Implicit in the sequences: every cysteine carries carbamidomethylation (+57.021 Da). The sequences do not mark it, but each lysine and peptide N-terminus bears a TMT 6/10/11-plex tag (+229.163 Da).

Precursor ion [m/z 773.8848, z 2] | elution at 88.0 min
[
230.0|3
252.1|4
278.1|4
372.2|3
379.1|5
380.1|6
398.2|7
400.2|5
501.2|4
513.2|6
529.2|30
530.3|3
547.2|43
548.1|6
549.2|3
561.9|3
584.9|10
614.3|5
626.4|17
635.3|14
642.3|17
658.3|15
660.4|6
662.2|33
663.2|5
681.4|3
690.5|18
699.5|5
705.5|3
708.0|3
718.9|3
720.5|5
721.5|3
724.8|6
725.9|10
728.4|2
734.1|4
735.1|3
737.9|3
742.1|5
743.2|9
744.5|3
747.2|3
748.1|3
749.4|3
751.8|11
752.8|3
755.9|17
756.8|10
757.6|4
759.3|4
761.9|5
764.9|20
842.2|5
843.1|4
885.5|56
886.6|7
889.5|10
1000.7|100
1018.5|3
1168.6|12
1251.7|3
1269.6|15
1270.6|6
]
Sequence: DALENIDPATQM, almost certain
PTMs: only the fixed ones
Theoretical neutral mass: 1545.7548 Da
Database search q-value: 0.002
Taxon: Homo sapiens
Termini: one end was not made by the enzyme
Ion assignments: {"y2": 278.1, "y3": 379.1, "b2-H2O": 398.2, "a3": 501.2, "b3": 529.2, "y5": 547.2, "y5 13C": 548.1, "b4": 658.3, "y6": 662.2, "y6 13C": 663.2, "p-H2O²⁺": 764.9, "b6": 885.5, "b6 13C": 886.6, "y8": 889.5, "y9": 1018.5, "b9": 1168.6, "b10-H2O": 1251.7, "b10": 1269.6, "b10 13C": 1270.6}

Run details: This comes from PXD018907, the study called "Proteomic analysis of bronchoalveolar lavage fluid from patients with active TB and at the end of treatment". This sample is of Homo sapiens origin. Recorded for this sample: material: bronchoalveolar lavage fluid supernatant; mixed groups: active TB pretreatment and end of treatment in one TMT set; extract: albumin and IgG depleted, C18 StageTip fractionated peptides; fraction: fraction 2. The proteins underwent trypsin digestion. The mass spectrometer used was Orbitrap Fusion Lumos, with CID as the fragmentation method. The fragment scans are low resolution (about ±0.5 m/z).